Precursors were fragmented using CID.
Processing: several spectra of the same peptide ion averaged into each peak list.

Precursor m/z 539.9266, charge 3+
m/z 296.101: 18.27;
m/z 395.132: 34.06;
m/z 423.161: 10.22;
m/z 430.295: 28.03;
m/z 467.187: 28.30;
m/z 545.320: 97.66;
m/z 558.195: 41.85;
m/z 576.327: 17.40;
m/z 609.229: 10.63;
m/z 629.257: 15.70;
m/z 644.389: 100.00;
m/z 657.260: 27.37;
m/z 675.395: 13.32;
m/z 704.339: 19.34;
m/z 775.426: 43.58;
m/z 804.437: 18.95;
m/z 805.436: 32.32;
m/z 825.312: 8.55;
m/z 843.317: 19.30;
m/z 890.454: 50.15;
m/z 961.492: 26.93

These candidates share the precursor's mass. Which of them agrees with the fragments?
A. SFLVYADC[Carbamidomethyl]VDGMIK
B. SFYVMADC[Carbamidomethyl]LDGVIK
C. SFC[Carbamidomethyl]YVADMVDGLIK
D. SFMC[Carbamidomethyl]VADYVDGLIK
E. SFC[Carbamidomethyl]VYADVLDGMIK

C fits best. The matched b and y ions number 0 for A, 2 for B, 10 for C, 3 for D and 6 for E.

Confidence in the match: confident, 99%
Peak identities: 644.389 [y6]; 545.320 [y5]; 890.454 [y8]; 775.426 [y7]; 558.195 [b4]; 395.132 [b3]; 430.295 [y4]; 657.260 [b5]; 961.492 [y9]; 843.317 [b7]; 629.257 [a5]; 423.161 [C[Carbamidomethyl]YV internal]; 825.312 [b7-H2O]